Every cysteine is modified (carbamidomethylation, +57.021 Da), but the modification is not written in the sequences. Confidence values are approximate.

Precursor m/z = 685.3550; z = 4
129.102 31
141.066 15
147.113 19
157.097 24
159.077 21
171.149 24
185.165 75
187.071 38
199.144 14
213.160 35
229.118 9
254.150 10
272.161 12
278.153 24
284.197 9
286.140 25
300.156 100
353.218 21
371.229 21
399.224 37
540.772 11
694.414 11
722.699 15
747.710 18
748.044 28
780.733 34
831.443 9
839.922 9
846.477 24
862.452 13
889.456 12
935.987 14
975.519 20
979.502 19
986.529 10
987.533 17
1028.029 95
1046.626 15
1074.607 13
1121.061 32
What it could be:
1. ADLVVGEPSFSKFEEKEGGLELVMK (high, 99%)
Chemical formula: C123H196N28O40S; Theoretical neutral mass: 2737.3884 Da; Error: +0.9 ppm; Intensity explained: 82%; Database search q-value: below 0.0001; Protein: Trigger factor (tig, A0AA86APX4); Precursor neutral mass: 2737.391 Da; Order taken from the database: A1-D2, G6-E7, S11-K16, G18-V23
Labelled peaks: 129.10 y1-H2O, 147.11 y1, 157.10 int VG, 159.08 a2, 171.15 int VV-CO, 185.17 int LV-CO, 187.07 b2, 199.14 int VV, 213.16 int LV, 229.12 int DL, 272.16 a3, 278.15 y2, 286.14 int VGE, 300.16 b3, 371.23 a4, 399.22 b4, 747.71 y20³⁺, 748.04 y20³⁺ 13C, 780.73 y21³⁺, 846.48 y8, 862.45 y15²⁺, 935.99 y16²⁺, 975.52 y9, 979.50 y17²⁺, 1028.03 y18²⁺, 1121.06 y20²⁺

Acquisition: Species in the dataset: Sulfurospirillum multivorans and Sulfurospirillum cavolei NBRC 109482. Sample details: material: cells; extract: crude extract, short SDS gel cleanup. The proteins were cleaved with trypsin. Acquired on Orbitrap Fusion with HCD.